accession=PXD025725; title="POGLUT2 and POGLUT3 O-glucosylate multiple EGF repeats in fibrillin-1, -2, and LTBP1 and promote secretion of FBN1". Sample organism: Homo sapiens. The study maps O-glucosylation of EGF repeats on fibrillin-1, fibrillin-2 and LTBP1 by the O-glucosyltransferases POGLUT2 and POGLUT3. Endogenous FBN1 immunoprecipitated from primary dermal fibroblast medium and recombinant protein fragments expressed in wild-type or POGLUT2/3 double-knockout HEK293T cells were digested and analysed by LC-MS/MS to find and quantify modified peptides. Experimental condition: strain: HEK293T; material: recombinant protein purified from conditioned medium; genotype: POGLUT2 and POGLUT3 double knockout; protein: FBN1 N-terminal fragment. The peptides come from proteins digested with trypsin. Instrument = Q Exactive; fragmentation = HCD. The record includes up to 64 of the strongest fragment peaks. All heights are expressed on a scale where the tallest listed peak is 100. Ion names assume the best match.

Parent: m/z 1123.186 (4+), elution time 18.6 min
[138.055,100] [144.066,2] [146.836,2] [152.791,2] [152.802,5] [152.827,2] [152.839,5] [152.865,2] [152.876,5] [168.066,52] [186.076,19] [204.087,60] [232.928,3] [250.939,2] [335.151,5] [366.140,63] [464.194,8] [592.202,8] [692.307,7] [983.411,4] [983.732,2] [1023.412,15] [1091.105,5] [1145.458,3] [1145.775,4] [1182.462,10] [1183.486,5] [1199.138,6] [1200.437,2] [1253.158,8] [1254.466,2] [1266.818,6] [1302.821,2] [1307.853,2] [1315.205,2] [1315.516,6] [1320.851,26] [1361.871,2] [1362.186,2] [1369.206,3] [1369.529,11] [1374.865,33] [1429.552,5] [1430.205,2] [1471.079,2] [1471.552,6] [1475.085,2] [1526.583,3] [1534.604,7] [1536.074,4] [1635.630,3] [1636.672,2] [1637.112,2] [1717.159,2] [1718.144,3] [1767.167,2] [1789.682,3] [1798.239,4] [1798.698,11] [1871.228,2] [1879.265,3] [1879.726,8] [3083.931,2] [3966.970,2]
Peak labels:
335.151  y2 +C[Carbamidomethyl]R
464.194  y3 +E
692.307  y5 +ID
1798.698  y14
592.202  b4
1182.462  b10
983.411  y16-NH3^2
138.055  oxonium HexNAc fragment
144.066  oxonium HexNAc fragment
168.066  oxonium HexNAc-2H2O
186.076  oxonium HexNAc-H2O
204.087  oxonium HexNAc
366.140  oxonium HexHexNAc
1023.412  Y1^3
1091.105  Y2^3
1199.138  Y4^3
1253.158  Y5^3
1534.604  Y1^2
Interpretation: C[Carbamidomethyl]RC[Carbamidomethyl]DSGFALDSEERN[Glycan:HexNAc4Hex5]C[Carbamidomethyl]TDIDEC[Carbamidomethyl]R via the M+2 peak
P(correct): 90%
Chemical formula: C171H275N41O91S4
Protein's organism: Homo sapiens
Residues whose order the peaks leave open: C1-D4, S5-L9, S11-D18, I19-D20, C22-R23